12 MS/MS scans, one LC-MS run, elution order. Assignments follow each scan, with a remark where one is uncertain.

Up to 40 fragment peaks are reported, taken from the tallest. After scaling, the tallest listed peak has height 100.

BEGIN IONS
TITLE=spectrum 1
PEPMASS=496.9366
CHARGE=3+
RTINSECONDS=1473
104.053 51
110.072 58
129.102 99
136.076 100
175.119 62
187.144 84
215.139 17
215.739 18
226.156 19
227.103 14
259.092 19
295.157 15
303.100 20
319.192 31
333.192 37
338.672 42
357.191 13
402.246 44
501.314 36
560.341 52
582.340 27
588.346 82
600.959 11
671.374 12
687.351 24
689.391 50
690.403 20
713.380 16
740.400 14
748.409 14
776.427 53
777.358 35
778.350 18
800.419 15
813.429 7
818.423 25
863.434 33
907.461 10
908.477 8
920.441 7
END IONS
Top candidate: RKAPEMSTSVVQR
Posterior probability: 0.99
PTMs: none
Annotation:
588.346 → y5+
175.119 → y1+
776.427 → y7+
104.053 → immonium M
689.391 → y6+
402.246 → y3+
501.314 → y4+
582.340 → b5+
713.380 → b6+
800.419 → b7+
357.191 → b6++
671.374 → y6-H2O+
907.461 → y8+

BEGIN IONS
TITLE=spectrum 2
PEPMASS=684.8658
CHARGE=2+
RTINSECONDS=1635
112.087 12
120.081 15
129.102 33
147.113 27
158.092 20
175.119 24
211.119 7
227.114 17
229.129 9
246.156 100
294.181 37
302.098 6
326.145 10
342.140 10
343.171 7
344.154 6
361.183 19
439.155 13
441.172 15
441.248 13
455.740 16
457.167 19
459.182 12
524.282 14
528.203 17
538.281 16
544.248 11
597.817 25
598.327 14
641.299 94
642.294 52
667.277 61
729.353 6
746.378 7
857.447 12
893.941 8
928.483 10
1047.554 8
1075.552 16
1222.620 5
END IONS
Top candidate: IARDEGSKAFFK
Posterior probability: 0.90
PTMs: none
Annotation:
294.181 → y2+
129.102 → y1-H2O+
147.113 → y1+
538.281 → b10++
1075.552 → b10+
455.740 → b9-H2O++
120.081 → immonium F
441.248 → y3+
857.447 → b8+
112.087 → immonium R-NH3
928.483 → b9+
1047.554 → a10+
343.171 → int ARD
302.098 → int DEG
729.353 → b7+
1222.620 → b11+

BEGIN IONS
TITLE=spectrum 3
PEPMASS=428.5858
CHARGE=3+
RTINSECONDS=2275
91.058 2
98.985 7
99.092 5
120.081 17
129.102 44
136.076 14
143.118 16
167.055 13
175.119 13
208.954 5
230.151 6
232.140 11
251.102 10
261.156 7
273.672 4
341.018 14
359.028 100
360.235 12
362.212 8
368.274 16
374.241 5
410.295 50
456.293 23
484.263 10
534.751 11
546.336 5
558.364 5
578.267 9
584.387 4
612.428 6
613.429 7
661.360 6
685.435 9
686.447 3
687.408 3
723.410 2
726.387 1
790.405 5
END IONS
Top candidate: ARQQLEALLNK
Posterior probability: 0.90
PTMs: none
Annotation:
129.102 → y1-H2O+
484.263 → b4+
261.156 → y2+
374.241 → y3+
558.364 → y5+
687.408 → y6+
726.387 → b6+

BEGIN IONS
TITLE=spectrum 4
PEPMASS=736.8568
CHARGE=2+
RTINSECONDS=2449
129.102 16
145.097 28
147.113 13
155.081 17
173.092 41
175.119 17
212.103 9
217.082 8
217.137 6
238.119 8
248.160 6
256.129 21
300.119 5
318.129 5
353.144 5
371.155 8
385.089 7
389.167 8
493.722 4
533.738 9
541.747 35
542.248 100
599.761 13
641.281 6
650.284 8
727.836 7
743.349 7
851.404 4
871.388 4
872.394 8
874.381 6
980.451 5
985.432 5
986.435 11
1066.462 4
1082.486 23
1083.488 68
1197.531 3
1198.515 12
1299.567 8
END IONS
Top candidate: SRFSEMLEASSTK
Posterior probability: 0.90
PTMs: none
Annotation:
541.747 → y10++
1082.486 → y10+
129.102 → y1-H2O+
147.113 → y1+
248.160 → y2+
980.451 → b8+
851.404 → b7+

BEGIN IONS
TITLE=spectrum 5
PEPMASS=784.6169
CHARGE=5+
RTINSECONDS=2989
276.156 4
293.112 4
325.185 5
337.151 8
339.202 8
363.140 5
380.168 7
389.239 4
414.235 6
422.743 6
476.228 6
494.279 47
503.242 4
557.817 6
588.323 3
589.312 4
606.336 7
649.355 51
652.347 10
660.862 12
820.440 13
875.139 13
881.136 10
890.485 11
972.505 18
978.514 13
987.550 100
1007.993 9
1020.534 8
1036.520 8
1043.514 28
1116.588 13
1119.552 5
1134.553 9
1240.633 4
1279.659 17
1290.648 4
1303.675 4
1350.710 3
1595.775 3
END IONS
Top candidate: QNHILKQPALGHPGQRPDKEPNLAYEPQLPYIEK
Posterior probability: 0.90
PTMs: none
Annotation:
987.550 → y8+
649.355 → y5+
494.279 → y8++
1279.659 → y10+
1116.588 → y9+
660.862 → b12-NH3++
339.202 → int PQL
380.168 → b3+
606.336 → b5+
422.743 → b7-H2O++
476.228 → b4-NH3+
325.185 → y5++
363.140 → b3-NH3+
589.312 → b5-NH3+
293.112 → int YE
389.239 → y3+
276.156 → y2+
588.323 → b5-H2O+

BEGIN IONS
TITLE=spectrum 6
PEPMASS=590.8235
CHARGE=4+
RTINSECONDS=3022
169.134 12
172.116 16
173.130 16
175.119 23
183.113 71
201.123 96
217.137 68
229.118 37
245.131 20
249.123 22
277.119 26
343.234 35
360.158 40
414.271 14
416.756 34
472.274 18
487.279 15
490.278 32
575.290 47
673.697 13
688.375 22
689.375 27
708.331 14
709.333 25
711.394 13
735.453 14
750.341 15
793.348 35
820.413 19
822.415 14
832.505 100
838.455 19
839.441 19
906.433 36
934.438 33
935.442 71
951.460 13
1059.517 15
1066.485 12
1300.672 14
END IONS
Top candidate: EVINRPFTNESLQPHALAPVK
Posterior probability: 0.90
PTMs: none
Annotation:
832.505 → y8+
201.123 → a2+
229.118 → b2+
343.234 → y3+
416.756 → y8++
490.278 → int PHALA
838.455 → b7-H2O+
839.441 → b7-NH3+
472.274 → y9-NH3++
414.271 → y4+
735.453 → y7+
673.697 → y18+++
711.394 → y19+++
Probable second peptide in the scan: MIDMLAANSGR (2+), giving y1+ 175.119, b2+ 245.131, b3+ 360.158, y6+ 575.290, y7+ 688.375, y9+ 934.438

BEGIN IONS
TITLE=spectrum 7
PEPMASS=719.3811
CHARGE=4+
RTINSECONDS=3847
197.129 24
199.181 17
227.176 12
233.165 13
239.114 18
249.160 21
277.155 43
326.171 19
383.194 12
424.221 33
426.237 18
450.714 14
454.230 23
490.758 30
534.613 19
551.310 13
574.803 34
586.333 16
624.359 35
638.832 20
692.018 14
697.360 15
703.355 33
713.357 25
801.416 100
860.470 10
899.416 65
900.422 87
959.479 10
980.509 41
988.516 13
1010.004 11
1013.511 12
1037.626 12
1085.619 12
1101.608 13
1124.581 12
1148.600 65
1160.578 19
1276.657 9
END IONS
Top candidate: ILGGQLMSVSSSLPVEGAPAPQMPHSRK
Posterior probability: 0.90
PTMs: none
Annotation:
801.416 → y15++
1148.600 → y10+
980.509 → y8+
624.359 → y5+
574.803 → y10++
703.355 → y13++
490.758 → y8++
197.129 → int PV
454.230 → int PVEGA
638.832 → y12++
326.171 → int PVE
534.613 → y15+++
199.181 → a2+
227.176 → b2+
383.194 → int PVEG
1276.657 → y12+

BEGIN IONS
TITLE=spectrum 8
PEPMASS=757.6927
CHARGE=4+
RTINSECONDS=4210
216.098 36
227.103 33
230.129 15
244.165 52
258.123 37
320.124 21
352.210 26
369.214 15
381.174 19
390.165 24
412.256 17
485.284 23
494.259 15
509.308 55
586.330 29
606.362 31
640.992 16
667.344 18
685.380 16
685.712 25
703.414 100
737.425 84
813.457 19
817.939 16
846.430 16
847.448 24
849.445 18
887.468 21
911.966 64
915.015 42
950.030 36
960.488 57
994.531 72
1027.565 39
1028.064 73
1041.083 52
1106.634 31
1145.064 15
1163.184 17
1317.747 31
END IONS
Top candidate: LPPGRGALAQLGRPPSASTALSLLPPPPPAK
Posterior probability: 0.60
Annotation:
703.414 → y7+
509.308 → y5+
1041.083 → b22-H2O++
950.030 → b20++
606.362 → y6+
1106.634 → b23++
352.210 → y7++
412.256 → y4+
1163.184 → b24++

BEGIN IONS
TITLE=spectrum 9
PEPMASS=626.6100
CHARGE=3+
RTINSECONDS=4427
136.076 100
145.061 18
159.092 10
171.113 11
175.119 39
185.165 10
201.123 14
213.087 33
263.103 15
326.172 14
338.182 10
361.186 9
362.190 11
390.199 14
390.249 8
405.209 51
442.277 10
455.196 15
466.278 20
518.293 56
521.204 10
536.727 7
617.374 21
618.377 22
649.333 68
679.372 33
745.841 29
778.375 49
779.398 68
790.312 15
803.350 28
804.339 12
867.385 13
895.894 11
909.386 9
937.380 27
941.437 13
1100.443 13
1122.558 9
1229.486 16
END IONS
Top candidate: SGQDMRDFYEMLTER
Posterior probability: 0.99
PTMs: none
Annotation:
136.076 → immonium Y
649.333 → y5+
518.293 → y4+
405.209 → y3+
778.375 → y6+
175.119 → y1+
745.841 → y11++
803.350 → y12++
937.380 → b8+
145.061 → b2+
1229.486 → b10+
263.103 → int DF
790.312 → b7+
941.437 → y7+
867.385 → y13++
1100.443 → b9+
895.894 → y14++
909.386 → a8+

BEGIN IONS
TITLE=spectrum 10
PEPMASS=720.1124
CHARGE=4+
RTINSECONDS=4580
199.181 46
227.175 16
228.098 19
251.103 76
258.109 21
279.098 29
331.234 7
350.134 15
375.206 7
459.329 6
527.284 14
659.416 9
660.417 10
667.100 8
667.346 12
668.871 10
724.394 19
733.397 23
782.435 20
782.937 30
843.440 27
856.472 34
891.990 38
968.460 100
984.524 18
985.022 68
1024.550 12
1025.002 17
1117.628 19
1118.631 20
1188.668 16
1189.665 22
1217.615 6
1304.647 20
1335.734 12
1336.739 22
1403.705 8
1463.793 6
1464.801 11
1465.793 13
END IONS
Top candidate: DYALDGESGKVSNLQYLHSYLTYIK
Posterior probability: 0.60
Annotation:
251.103 → a2+
279.098 → b2+
843.440 → y22+++
782.435 → y6-H2O+
350.134 → b3+
1024.550 → y8+

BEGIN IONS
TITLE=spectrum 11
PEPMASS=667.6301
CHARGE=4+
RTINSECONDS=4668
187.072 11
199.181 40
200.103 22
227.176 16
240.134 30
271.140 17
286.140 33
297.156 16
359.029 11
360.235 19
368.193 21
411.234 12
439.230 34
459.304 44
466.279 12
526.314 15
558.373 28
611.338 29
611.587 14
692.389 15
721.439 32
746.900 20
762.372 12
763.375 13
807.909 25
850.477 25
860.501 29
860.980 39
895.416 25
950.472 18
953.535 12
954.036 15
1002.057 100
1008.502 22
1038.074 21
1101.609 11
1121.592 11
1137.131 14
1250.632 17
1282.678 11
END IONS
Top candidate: LLPAAGAAPGEPYRLLAGVEYVVGRK
Posterior probability: 0.90
PTMs: none
Annotation:
1002.057 → y18++
459.304 → y4+
199.181 → a2+
439.230 → int PAAGAA
286.140 → int GVE
721.439 → y6+
240.134 → int PAA
860.501 → y15++
558.373 → y5+
850.477 → y7+
200.103 → int AAG
368.193 → int PAAGA
360.235 → y3+
271.140 → int AAGA
227.176 → b2+
297.156 → int PAAG
954.036 → y17++ isotope
1137.131 → y22++
953.535 → y17++
1101.609 → y21++
187.072 → int GE

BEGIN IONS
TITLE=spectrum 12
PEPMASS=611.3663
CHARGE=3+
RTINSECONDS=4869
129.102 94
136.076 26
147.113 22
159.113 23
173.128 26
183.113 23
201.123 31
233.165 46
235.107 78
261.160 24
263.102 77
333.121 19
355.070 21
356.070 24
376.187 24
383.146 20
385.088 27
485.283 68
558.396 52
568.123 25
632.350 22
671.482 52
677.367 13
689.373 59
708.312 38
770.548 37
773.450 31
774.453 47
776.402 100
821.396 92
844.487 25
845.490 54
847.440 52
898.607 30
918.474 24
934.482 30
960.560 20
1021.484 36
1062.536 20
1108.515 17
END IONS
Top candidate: MNHPDLLIQVLGILKK
Posterior probability: 0.99
PTMs: none
Annotation:
129.102 → y1-H2O+
821.396 → b7+
558.396 → y5+
671.482 → y6+
708.312 → b6+
770.548 → y7+
934.482 → b8+
898.607 → y8+
147.113 → y1+
1062.536 → b9+
383.146 → b3+

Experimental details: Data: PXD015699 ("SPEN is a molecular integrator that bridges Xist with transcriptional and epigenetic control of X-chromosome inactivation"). Organism of origin: Mus musculus. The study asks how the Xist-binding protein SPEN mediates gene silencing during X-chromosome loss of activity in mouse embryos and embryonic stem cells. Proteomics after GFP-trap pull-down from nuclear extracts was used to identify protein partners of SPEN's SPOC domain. Recorded for this sample: material: nuclear extract; extract: GFP-trap immunoprecipitate. Proteins were cut into peptides with trypsin. MS/MS on Q Exactive HF-X, fragmentation by HCD.